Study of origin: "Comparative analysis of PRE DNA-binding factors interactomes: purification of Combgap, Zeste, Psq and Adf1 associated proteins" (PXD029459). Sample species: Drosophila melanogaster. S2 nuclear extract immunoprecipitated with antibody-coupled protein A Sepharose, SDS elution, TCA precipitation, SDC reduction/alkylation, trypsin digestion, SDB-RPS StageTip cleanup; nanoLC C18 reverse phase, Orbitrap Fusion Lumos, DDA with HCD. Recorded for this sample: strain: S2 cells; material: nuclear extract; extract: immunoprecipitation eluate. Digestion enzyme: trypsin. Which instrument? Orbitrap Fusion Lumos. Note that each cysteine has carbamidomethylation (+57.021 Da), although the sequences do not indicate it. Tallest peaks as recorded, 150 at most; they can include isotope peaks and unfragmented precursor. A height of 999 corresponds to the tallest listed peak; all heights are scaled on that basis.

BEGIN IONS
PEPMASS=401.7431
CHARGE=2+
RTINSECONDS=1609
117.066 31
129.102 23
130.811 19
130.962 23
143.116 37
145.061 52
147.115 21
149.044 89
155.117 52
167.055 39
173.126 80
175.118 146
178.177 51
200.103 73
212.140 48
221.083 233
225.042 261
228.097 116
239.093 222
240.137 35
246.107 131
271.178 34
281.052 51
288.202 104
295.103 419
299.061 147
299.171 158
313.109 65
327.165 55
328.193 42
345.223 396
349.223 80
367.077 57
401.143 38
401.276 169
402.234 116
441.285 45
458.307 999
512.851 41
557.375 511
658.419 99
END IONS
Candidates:
* SGTVIGIR (99%)
Monoisotopic mass: 801.4709 Da
Precursor error: +1.0 ppm
Intensity explained: 52%
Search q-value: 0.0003
From protein: Proteasome subunit alpha type-3 (Prosalpha7, Q9V5C6)
Taxon: Drosophila melanogaster
Order not fixed by the main ion series: S1-G2
Assignments: 175.118: y1 +R; 288.202: y2 +I; 345.223: y3 +G; 458.307: y4 +I; 557.375: y5 +V; 658.419: y6 +T; 145.061: b2 +SG; 246.107: b3 +T; 271.178: y2-NH3; 328.193: y3-NH3; 349.223: y7-H2O++; 228.097: b3-H2O; 327.165: b4-H2O; 117.066: a2